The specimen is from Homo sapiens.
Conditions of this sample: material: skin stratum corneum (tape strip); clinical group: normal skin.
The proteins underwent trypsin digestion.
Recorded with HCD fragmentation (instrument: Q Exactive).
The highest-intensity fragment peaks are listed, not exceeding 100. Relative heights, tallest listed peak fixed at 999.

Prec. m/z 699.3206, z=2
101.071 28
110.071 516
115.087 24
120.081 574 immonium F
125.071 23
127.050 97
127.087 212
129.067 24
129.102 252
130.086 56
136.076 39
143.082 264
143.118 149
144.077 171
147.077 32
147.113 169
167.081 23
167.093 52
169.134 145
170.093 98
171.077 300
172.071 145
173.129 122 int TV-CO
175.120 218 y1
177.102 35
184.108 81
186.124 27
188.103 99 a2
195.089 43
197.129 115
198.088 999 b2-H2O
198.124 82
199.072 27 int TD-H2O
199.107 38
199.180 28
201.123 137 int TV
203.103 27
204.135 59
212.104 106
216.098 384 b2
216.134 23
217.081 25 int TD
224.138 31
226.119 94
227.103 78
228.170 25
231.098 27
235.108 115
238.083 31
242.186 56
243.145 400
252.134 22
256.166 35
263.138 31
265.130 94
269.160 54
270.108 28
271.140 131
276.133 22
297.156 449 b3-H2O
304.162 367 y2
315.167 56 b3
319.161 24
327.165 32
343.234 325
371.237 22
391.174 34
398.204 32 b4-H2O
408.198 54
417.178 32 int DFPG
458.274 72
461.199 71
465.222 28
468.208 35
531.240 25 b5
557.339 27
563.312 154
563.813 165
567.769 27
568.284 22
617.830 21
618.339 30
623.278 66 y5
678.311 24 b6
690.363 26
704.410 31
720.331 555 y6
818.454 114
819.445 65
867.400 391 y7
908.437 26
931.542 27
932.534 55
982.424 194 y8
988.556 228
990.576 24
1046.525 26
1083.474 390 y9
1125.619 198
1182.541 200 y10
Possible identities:
1. [Carbamidomethyl]-GTVTDFPGFDER [65%]
Neutral mass: 1396.627 Da